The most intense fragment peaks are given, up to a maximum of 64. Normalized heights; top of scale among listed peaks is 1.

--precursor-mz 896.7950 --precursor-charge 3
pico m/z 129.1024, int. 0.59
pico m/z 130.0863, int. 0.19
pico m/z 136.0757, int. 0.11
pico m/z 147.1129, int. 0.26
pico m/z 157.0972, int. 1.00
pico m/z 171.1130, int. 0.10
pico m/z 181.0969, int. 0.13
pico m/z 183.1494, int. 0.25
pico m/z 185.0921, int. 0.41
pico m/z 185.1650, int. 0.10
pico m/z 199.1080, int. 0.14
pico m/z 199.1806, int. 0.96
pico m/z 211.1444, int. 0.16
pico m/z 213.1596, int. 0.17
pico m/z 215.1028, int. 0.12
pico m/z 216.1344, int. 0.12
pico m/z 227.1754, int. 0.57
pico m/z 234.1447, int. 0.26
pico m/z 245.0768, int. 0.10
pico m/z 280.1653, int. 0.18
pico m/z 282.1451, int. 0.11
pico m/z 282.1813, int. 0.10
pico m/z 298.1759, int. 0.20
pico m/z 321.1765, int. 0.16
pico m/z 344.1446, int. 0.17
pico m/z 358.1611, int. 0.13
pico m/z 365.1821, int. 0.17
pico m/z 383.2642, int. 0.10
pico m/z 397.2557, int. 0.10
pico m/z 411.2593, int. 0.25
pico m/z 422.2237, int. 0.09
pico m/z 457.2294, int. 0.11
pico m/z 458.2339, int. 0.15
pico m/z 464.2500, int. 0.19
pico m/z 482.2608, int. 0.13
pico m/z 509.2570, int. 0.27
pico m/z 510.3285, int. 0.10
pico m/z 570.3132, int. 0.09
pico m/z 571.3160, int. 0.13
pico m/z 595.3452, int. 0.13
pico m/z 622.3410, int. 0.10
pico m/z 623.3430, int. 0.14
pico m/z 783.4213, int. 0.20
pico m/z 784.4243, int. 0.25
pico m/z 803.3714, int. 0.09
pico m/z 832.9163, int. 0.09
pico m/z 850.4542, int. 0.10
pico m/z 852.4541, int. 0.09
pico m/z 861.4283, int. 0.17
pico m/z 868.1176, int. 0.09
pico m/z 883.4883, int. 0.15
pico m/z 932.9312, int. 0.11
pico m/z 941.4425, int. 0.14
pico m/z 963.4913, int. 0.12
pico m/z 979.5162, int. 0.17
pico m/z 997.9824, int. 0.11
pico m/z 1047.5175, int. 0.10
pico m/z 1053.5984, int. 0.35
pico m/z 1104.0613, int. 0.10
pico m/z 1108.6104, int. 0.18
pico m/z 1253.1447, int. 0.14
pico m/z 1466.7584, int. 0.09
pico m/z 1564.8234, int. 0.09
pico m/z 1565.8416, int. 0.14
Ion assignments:
147.1129 → y1 +K
397.2557 → y3 +HL
784.4243 → y6 +C[+57.0215]AR
883.4883 → y7 +V
1053.5984 → y9 +GL
832.9163 → y16^2+
861.4283 → y17^2+ +G
941.4425 → y18^2+ +C[+57.0215]
997.9824 → y19^2+ +I
1047.5175 → y20^2+ +V
1104.0613 → y21^2+ +L
185.0921 → b2 +SP
282.1451 → b3 +P
482.2608 → b5 +TV
595.3452 → b6 +L
129.1024 → y1-18
130.0863 → y1-17
932.9312 → y18-17^2+
365.1821 → b4-18
464.2500 → b5-18
157.0972 → a2
280.1653 → PTV-18 internal
298.1759 → PTV internal
411.2593 → PTVL internal
510.3285 → PTVLV internal
Candidate peptides:
#1 SPPTVLVIC[+57.0215]GPGNNGGDGLVC[+57.0215]ARHLK [0.99]
Mass error: -0.2 ppm; Matched intensity: 46%; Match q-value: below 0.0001; Source protein: NAD(P)H-hydrate epimerase (Naxe, Q8K4Z3); Residues: 101-126; Organism: Mus musculus; Neutral mass: 2687.363 Da

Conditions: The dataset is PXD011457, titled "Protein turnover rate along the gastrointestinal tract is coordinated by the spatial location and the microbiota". Biological source: Mus musculus. Conditions of this sample: fraction: SAX fraction pH 11. Digestion: trypsin. Fragmented using HCD.